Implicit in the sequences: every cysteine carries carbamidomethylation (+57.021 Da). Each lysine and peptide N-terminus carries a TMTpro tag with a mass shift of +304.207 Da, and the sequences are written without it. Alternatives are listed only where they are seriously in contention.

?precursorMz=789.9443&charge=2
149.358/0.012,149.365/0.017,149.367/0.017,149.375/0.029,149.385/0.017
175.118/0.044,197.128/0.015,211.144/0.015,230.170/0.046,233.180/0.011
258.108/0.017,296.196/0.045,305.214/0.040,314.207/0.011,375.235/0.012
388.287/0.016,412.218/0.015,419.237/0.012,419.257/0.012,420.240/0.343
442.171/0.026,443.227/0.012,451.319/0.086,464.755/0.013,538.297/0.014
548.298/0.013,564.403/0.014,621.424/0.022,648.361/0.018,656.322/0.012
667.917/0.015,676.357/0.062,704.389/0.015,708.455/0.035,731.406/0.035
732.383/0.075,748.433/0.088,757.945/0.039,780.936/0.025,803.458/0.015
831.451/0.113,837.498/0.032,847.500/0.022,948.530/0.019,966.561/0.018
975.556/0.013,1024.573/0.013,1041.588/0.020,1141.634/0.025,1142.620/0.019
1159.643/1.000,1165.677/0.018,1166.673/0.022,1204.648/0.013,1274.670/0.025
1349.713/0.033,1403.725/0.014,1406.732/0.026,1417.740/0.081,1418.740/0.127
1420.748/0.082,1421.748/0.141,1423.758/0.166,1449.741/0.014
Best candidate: DPSQVPIYSLR - confident, 99%
Chemical formula: C65[13C]7H116N16[15N]2O21; Share of listed intensity explained: 57%; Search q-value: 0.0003; Protein match: 3'-5' exoribonuclease HELZ2 (HELZ2, Q9BYK8); Protein positions: 1480-1490; Organism: Homo sapiens; Measured neutral mass: 1577.874 Da; Order not fixed by the main ion series: P2-S3, P6-I7, S9-L10
Assignments:
149.358/0.012 n/a,149.365/0.017 n/a,149.367/0.017 n/a,149.375/0.029 n/a,149.385/0.017 n/a
175.118/0.044 y1,197.128/0.015 VP internal,211.144/0.015 PI internal,230.170/0.046 n/a,233.180/0.011 n/a
258.108/0.017 n/a,296.196/0.045 n/a,305.214/0.040 whole tag,314.207/0.011 n/a,375.235/0.012 y3
388.287/0.016 n/a,412.218/0.015 PSQV internal,419.237/0.012 n/a,419.257/0.012 n/a,420.240/0.343 b1
442.171/0.026 n/a,443.227/0.012 n/a,451.319/0.086 n/a,464.755/0.013 n/a,538.297/0.014 y4
548.298/0.013 n/a,564.403/0.014 n/a,621.424/0.022 n/a,648.361/0.018 n/a,656.322/0.012 n/a
667.917/0.015 n/a,676.357/0.062 n/a,704.389/0.015 a4,708.455/0.035 n/a,731.406/0.035 y6-17
732.383/0.075 b4,748.433/0.088 y6,757.945/0.039 n/a,780.936/0.025 precursor-18^2+,803.458/0.015 a5
831.451/0.113 b5,837.498/0.032 n/a,847.500/0.022 y7,948.530/0.019 n/a,966.561/0.018 n/a
975.556/0.013 y8,1024.573/0.013 n/a,1041.588/0.020 b7,1141.634/0.025 y10-18,1142.620/0.019 y10-17
1159.643/1.000 y10,1165.677/0.018 n/a,1166.673/0.022 n/a,1204.648/0.013 b8,1274.670/0.025 n/a
1349.713/0.033 n/a,1403.725/0.014 n/a,1406.732/0.026 n/a,1417.740/0.081 n/a,1418.740/0.127 n/a
1420.748/0.082 n/a,1421.748/0.141 n/a,1423.758/0.166 n/a,1449.741/0.014 n/a

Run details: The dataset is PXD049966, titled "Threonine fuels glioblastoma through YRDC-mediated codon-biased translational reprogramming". Species sampled: Homo sapiens. Conditions of this sample: strain: GSC456; material: glioblastoma stem cells; health: glioblastoma; fraction: 04. The peptides come from proteins digested with trypsin. Measured on Orbitrap Fusion Lumos (HCD).